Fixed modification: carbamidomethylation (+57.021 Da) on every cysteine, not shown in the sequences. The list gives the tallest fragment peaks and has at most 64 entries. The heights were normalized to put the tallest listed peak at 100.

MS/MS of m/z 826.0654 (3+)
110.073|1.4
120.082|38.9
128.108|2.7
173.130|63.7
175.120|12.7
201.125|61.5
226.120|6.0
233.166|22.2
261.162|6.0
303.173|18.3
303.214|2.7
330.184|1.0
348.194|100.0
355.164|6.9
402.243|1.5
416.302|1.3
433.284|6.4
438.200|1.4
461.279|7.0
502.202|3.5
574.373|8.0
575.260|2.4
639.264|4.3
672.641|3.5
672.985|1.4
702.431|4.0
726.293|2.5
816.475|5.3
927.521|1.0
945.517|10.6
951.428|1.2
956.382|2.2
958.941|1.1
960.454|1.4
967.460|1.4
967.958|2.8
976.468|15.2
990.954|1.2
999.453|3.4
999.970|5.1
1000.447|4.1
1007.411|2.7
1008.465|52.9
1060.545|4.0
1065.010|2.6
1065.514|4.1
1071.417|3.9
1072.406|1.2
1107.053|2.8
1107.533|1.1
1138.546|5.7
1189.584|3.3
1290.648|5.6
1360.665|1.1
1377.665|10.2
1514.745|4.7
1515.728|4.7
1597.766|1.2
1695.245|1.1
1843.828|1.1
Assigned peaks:
  110.073 immonium H
  120.082 immonium F
  173.130 a2
  175.120 y1
  201.125 b2
  226.120 int(PQ)
  233.166 int(IF-CO)
  261.162 int(IF)
  303.214 y2
  330.184 b3-H2O
  348.194 b3
  355.164 int(PQE)
  416.302 y3
  433.284 a4
  461.279 b4
  502.202 int(PQEM(+15.99))
  574.373 y5
  639.264 int(PQEM(+15.99)H)
  702.431 y6
  726.293 int(PQEM(+15.99)HS)
  816.475 y7
  945.517 y8
  951.428 y16-NH3++
  976.468 y17-CH4SO++
  999.453 y17-H2O++
  1008.465 y17++
  1060.545 y9
  1065.010 y18++
  1065.514 y18++ 13C
  1138.546 y19++
  1189.584 y10
  1290.648 y11
  1377.665 y12
  1514.745 y13
  1597.766 y14-CH4SO
Call: SIFIPQEM(+15.99)HSTEDENQGTIKR [99%]
Mods: oxidation on M8 | Monoisotopic mass: 2475.1700 Da | Matched intensity: 87% | Cleavages seen: 15 of 20 | From protein: Mitogen-activated protein kinase kinase kinase kinase 3 (MAP4K3, Q8IVH8) | Protein's organism: Homo sapiens | Measured neutral mass: 2475.174 Da | Residues whose order the peaks leave open: S1-I2, P5-M8, G17-T18

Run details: The biological source of the sample is Homo sapiens. Digested with trypsin. The spectra were recorded with HCD fragmentation.